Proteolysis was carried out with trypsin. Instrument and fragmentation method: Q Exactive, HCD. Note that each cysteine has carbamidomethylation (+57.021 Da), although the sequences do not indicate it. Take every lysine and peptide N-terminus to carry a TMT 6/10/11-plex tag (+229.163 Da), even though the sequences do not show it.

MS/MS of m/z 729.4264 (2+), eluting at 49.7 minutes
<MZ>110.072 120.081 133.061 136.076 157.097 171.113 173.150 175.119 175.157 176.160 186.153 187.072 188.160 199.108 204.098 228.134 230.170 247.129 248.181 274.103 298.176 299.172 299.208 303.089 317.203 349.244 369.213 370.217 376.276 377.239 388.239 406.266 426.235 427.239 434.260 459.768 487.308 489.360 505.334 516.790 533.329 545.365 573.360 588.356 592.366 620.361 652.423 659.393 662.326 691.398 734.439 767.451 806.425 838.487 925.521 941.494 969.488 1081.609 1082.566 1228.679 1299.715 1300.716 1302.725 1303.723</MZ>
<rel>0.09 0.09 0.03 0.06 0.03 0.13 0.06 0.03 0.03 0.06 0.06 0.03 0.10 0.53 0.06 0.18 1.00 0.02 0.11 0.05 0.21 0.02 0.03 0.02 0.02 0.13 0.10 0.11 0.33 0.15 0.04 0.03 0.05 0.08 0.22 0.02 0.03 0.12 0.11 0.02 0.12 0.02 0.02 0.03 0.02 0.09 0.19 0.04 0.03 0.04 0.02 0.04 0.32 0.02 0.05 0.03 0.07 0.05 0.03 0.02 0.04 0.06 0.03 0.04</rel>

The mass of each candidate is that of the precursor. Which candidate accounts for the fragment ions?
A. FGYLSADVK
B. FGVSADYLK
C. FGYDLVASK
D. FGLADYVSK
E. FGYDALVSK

FGVSADYLK, candidate B. Per candidate, the matched b and y ions number 5 for A, 15 for B, 5 for C, 5 for D and 5 for E.

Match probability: 99%
Peak identities: y1 = 376.28 | y2 = 489.36 | y3 = 652.42 | y4 = 767.45 | y5 = 838.49 | y6 = 925.52 | y8 = 1081.61 | b1 = 377.24 | b2 = 434.26 | b3 = 533.33 | b4 = 620.36 | b5 = 691.40 | b6 = 806.43 | b7 = 969.49 | b8 = 1082.57 | a1 = 349.24 | a2 = 406.27 | a3 = 505.33 | a4 = 592.37 | a7 = 941.49 | int. SAD = 274.10 | imm(F) = 120.08 | imm(Y) = 136.08 | cleaved tag = 230.17